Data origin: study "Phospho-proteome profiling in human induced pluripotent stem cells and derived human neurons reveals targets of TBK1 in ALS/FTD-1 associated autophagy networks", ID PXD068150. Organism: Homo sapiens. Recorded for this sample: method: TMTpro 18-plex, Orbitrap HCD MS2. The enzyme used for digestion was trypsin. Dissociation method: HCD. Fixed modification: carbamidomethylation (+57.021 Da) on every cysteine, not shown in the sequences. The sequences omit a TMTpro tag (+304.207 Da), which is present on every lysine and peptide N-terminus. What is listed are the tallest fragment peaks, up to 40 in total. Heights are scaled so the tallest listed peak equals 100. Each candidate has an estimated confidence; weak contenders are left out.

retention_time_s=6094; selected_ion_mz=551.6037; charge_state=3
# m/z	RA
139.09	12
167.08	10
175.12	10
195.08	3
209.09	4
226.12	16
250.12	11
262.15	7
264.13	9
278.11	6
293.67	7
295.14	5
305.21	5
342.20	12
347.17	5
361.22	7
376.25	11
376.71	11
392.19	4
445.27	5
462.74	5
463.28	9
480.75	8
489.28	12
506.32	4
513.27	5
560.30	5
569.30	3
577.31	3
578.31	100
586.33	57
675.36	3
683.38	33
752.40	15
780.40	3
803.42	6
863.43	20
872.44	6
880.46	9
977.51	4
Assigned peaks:
ion	m/z
y1 +R	175.12
y2 +S	262.15
y3 +V	361.22
y4 +Q	489.28
y5 +P	586.33
y5^2	293.67
y6 +P	683.38
y6^2	342.20
b1 +A	376.25
b2 +S	463.28
b3 +D	578.31
b4 +P	675.36
b5 +Q	803.42
y5-NH3	569.30
y7-H3PO4	752.40
y7-H3PO4^2	376.71
y8-H3PO4	880.46
y9-H3PO4	977.51
b2-H2O	445.27
b3-H2O	560.30
b6-H3PO4	872.44
PQ internal	226.12
whole tag	305.21
ID: ASDPQS(+79.97)PPQVSR (firm)
Theoretical neutral mass: 1651.7892 Da
Error: +0.1 ppm
Matched intensity: 75%
Bonds covered: 11 of 11
Protein's organism: Homo sapiens
Observed mass: 1651.789 Da
Order not fixed by the main ion series: none